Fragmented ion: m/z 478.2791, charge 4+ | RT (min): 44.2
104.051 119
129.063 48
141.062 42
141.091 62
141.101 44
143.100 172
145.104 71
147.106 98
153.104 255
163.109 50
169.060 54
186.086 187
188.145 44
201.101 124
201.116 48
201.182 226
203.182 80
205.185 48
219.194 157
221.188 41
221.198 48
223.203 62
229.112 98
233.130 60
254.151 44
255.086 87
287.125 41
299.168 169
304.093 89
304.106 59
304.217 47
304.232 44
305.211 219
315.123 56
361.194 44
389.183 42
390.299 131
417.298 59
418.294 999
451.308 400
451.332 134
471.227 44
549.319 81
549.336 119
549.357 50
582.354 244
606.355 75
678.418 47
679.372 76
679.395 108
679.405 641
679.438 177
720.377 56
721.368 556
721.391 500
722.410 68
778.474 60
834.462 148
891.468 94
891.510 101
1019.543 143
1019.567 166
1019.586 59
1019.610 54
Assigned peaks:
| m/z | ion |
|---|---|
| 582.354 | y2 |
| 679.405 | y3 |
| 778.474 | y4 |
| 1019.610 | y6 |
| 418.294 | b1 |
| 549.336 | b2 |
| 606.355 | b3 |
| 834.462 | b5 |
| 1019.543 | b7 |
| 390.299 | a1 |
| 299.168 | LGQ internal |
| 304.093 | MGD internal |
| 104.051 | imm(M) |
| 305.211 | cleaved tag |
Match: (itraq8)-LMGDLGQIVPMK(itraq8)
Conf.: 0.99
Other contenders: -
Mods: an iTRAQ 8-plex tag on the N-terminus and an iTRAQ 8-plex tag on K12; Chemical formula: C71[13C]14H148N20[15N]2O22S2; Monoisotopic mass: 1909.0990 Da; Cleavages seen: 9 of 11; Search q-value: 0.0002; Species: Arachis hypogaea; Order not shown by the fragments: D4-L5, M11-K12

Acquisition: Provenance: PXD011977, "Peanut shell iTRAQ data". The sample analysed here came from Arachis hypogaea. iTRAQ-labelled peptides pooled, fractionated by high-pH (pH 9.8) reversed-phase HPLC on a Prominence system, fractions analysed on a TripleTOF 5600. Recorded for this sample: run type: fraction series; material: shell; extract: high-pH reversed-phase peptide fraction; itraq channels: mixed treatment conditions. Proteolysis was carried out with trypsin. The instrument in this experiment was TripleTOF 5600.